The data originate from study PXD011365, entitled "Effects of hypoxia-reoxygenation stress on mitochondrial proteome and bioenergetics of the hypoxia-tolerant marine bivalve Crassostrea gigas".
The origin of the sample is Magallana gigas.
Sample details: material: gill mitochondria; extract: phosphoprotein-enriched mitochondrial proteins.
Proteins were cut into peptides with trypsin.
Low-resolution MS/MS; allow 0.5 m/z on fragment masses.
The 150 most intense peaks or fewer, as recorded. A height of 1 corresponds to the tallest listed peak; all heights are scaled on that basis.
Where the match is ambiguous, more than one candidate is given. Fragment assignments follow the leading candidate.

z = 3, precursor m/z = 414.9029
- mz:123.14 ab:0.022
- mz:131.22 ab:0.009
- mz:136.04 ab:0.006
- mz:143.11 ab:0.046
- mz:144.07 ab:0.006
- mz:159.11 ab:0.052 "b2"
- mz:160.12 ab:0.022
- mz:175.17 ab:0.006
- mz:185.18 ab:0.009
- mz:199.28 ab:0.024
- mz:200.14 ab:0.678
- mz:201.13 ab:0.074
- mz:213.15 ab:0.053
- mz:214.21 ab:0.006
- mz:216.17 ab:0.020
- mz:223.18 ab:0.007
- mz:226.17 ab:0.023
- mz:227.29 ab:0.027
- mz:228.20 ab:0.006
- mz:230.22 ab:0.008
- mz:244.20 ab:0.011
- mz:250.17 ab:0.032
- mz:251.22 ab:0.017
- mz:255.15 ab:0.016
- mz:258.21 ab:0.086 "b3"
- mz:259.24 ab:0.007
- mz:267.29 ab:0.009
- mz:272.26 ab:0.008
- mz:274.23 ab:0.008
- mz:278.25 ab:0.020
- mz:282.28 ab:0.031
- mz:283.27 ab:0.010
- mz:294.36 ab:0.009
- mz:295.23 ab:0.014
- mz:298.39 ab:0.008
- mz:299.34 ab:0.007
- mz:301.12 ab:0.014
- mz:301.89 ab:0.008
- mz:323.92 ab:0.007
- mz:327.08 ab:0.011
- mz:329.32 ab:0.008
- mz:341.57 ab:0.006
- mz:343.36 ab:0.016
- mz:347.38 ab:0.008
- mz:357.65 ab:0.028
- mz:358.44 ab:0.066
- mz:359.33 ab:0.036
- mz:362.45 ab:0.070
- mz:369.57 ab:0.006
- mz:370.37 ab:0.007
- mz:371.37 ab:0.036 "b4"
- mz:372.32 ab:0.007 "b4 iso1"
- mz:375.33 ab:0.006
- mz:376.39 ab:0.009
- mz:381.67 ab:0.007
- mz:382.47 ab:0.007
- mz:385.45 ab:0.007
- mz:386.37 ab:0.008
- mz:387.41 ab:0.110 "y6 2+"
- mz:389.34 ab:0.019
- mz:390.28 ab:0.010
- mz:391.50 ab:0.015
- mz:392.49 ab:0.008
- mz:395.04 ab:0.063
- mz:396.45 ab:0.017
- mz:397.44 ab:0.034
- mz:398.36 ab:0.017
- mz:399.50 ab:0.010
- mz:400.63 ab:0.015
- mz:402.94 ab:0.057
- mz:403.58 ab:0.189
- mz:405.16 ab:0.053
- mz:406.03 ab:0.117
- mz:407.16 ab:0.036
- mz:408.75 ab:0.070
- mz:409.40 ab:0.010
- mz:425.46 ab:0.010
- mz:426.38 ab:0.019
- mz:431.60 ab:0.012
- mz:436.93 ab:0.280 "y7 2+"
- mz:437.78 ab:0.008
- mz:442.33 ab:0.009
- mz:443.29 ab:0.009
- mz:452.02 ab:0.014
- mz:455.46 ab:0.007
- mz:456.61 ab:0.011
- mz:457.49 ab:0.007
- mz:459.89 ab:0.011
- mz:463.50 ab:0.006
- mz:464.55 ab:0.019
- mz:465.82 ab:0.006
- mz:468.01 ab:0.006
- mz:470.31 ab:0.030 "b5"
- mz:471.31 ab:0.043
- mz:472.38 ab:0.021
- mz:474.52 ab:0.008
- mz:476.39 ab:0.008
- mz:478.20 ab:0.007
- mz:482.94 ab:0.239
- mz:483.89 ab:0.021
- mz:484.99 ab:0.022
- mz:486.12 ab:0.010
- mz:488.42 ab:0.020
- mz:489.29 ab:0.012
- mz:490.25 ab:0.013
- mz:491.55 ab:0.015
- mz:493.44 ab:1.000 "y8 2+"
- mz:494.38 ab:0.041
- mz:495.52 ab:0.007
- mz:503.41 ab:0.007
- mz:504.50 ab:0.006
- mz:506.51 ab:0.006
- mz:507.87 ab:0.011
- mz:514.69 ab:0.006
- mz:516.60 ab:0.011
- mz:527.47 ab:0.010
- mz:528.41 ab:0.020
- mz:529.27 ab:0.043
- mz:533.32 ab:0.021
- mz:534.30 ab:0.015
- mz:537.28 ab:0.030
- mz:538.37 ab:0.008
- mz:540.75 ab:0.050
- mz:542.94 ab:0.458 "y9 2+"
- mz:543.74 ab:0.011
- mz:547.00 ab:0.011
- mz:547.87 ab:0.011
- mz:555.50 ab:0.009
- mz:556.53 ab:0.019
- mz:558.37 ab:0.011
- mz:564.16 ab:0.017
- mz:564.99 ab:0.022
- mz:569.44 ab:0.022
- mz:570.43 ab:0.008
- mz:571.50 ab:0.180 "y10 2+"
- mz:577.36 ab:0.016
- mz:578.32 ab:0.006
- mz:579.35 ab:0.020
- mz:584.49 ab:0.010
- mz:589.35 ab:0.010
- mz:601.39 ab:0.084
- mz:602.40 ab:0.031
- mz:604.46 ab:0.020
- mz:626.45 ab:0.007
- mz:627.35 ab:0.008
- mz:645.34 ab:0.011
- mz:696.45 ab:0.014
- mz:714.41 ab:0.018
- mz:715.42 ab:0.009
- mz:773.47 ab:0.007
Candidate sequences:
* TGVIVGHYLQR (near certain)
Mods: none
Formula: C56H91N17O15
Calculated monoisotopic mass: 1241.6881 Da
Intensity explained: 38%
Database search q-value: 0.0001
Observed mass: 1241.687 Da
Stretches of unproven order: G6-R11